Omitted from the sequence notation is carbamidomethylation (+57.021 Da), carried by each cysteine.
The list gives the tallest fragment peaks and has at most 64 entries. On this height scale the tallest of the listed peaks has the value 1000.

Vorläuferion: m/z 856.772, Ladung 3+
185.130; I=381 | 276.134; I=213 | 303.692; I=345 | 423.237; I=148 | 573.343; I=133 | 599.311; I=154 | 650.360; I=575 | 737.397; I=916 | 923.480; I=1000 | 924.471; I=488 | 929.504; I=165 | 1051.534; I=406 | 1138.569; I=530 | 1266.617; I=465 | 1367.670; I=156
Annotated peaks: nothing assigned
Sequence: unknown
Precursor neutral mass: 2567.294 Da

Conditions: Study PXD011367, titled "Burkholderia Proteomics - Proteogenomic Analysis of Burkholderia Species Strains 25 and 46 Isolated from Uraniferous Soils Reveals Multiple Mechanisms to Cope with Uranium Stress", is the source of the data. This one is from Burkholderia sp. H5.7(2011). Conditions of this sample: strain: SRS-46; genome: SAMN08567954; material: cells; treatment: untreated (no uranium); dose: 0 µM uranium; time: 1 day; medium: 4 M medium with 0.04% yeast extract. Peptides were generated by digestion with trypsin. Instrument = Q Exactive.